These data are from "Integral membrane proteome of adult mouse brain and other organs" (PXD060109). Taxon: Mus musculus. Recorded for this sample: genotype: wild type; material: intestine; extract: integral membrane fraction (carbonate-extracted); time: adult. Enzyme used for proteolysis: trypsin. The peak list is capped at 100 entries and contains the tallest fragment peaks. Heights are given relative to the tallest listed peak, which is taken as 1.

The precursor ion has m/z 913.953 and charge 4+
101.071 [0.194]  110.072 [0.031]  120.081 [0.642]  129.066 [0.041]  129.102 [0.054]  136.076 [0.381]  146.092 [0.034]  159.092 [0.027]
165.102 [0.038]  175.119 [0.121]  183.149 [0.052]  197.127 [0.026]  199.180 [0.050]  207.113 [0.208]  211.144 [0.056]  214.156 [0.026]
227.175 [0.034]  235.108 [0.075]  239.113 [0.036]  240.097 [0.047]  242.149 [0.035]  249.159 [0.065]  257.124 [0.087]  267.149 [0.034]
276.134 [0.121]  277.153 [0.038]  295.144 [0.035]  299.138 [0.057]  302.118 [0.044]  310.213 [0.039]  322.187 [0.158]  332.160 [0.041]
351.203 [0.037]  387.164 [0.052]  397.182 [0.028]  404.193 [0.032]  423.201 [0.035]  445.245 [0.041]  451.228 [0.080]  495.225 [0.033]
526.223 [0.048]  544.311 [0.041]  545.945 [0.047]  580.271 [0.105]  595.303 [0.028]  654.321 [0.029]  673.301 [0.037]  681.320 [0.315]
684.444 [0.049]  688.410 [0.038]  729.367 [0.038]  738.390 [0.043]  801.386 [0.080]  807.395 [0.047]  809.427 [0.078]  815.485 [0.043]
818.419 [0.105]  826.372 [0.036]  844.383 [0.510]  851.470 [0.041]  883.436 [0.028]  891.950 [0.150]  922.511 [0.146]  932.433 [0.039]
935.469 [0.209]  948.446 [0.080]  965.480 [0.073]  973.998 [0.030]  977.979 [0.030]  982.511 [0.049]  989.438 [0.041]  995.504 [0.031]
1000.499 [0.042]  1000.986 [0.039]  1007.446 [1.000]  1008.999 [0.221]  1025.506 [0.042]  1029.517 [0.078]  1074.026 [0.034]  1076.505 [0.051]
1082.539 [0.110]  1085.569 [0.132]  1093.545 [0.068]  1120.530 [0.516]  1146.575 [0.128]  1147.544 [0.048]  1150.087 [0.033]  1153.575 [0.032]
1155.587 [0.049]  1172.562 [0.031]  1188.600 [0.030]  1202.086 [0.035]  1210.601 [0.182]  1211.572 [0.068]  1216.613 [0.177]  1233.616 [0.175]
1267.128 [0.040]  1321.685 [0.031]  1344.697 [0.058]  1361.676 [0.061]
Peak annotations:
mz,ion
175.119,y1 +R
322.187,y2 +F
451.228,y3 +E
580.271,y4 +E
681.320,y5 +T
844.383,y6 +Y
1007.446,y7 +Y
1120.530,y8 +I
1233.616,y9 +L
1361.676,y10 +Q
235.108,b2 +AY
332.160,b3 +P
445.245,b4 +L
544.311,b5 +V
738.390,b7 +GH
809.427,b8 +A
922.511,b9 +L
1085.569,b10 +Y
1216.613,b11 +M
1344.697,b12 +K
935.469,b17++
1008.999,b18++ +F
1082.539,b19++ +F
1146.575,b20++ +Q
1210.601,b21++ +Q
807.395,b21+++
1267.128,b22++ +L
826.372,y6-H2O
989.438,y7-H2O
495.225,y7-H2O++
883.436,y13-H2O++
948.446,y14-NH3++
1000.499,b18-NH3++
1074.026,b19-NH3++
1202.086,b21-NH3++
207.113,a2
183.149,internal PL-CO
199.180,internal LI-CO
211.144,internal PL
214.156,internal QL-CO
227.175,internal LI
242.149,internal QL
249.159,internal LY-CO
257.124,internal QQ
267.149,internal FF-CO
276.134,internal FQ
277.153,internal LY
295.144,internal FF
310.213,internal PLV
397.182,internal PNNA
404.193,internal FQQ
423.201,internal FFQ
526.223,internal PNNAE
101.071,imm. Q
110.072,imm. H
120.081,imm. F
136.076,imm. Y
First choice: AYPLVGHALYMKPNNAEFFQQLIYYTEEFR - 0.99
Formula: C173H246N40O46S; Calculated mass: 3651.7861 Da; Bonds covered: 23 of 29; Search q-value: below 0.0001; Measured neutral mass: 3651.783 Da; Order not fixed by the main ion series: A1-Y2, G6-H7, P13-E17